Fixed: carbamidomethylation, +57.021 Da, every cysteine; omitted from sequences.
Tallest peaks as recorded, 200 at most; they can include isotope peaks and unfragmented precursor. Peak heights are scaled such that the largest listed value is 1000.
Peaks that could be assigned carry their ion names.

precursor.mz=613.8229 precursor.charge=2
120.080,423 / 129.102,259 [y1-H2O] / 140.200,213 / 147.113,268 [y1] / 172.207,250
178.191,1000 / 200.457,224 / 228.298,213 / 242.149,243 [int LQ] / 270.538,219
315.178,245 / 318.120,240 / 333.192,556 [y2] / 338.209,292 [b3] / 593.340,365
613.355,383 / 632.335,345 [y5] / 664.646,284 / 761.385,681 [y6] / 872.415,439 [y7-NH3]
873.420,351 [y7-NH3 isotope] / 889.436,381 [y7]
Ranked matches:
* (pyro)-QLLQEAEVWK: 0.99
Intensity explained: 48% | Order not fixed by the main ion series: Q1-L3, A6-V8

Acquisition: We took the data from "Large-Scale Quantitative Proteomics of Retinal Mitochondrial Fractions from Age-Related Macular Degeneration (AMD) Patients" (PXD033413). Organism: Homo sapiens. The sample: material: retinal pigment epithelium, organelle-enriched fraction; clinical group: no AMD (Minnesota Grading System stage 1). The sample was digested using trypsin. Acquisition instrument: Orbitrap Fusion Lumos.